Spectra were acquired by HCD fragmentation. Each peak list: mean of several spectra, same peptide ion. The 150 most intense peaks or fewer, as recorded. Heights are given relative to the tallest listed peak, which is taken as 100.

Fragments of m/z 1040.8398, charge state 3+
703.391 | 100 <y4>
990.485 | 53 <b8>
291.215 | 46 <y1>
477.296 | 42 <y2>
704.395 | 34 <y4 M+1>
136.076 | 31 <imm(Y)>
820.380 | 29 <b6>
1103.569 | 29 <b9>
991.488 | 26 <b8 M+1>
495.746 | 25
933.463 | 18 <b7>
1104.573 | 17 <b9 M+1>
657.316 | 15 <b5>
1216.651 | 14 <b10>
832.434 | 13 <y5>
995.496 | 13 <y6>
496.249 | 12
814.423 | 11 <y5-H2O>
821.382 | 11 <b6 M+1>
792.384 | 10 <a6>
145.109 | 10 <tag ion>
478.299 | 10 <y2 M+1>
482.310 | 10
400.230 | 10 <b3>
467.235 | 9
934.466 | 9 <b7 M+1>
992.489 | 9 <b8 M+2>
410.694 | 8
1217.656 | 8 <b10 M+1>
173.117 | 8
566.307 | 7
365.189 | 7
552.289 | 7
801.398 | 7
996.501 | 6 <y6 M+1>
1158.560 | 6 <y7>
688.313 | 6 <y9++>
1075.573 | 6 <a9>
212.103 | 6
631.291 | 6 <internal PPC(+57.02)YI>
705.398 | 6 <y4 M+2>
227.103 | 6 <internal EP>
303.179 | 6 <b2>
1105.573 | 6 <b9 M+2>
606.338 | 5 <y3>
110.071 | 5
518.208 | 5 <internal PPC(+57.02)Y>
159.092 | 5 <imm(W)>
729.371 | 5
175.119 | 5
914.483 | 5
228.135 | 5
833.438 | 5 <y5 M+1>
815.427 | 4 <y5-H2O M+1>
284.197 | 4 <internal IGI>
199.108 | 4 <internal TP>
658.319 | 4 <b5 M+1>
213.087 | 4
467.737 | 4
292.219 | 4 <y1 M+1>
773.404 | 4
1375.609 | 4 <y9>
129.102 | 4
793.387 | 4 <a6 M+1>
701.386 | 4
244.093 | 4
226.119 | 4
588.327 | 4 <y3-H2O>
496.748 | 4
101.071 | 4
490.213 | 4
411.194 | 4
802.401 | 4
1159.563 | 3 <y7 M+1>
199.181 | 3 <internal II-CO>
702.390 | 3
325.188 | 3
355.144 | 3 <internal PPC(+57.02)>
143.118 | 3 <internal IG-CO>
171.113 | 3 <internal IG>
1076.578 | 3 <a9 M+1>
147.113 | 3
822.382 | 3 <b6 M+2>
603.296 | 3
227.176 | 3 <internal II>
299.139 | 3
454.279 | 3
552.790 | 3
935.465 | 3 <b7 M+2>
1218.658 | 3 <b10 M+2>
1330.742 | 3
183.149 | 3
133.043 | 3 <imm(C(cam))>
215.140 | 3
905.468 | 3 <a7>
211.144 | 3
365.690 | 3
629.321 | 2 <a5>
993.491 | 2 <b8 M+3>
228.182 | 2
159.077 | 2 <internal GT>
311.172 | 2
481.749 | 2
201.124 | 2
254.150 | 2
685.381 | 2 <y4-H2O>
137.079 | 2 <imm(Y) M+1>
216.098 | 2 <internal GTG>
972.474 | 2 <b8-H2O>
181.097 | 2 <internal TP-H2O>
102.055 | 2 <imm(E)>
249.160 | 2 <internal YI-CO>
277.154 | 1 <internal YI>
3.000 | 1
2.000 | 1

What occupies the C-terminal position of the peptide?
Lysine, symbol K.

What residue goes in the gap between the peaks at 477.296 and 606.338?
Delta = 129.042; match: glutamate (E) (residue mass 129.043).

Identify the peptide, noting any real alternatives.
(+144.10)-GTPPC(+57.02)YIGIILGTGSNGC(+57.02)YYEPEWK(+144.10)
Probability: 99%
Could also be: none in contention

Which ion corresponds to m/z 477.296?
Ion: y2. m/z: 477.296. Corresponds to the last 2 residues (WK), charge 1+.

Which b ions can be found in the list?
b2, b3, b5, b6, b7, b8, b9 and b10.

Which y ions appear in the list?
y1, y2, y3, y4, y5, y6, y7 and y9.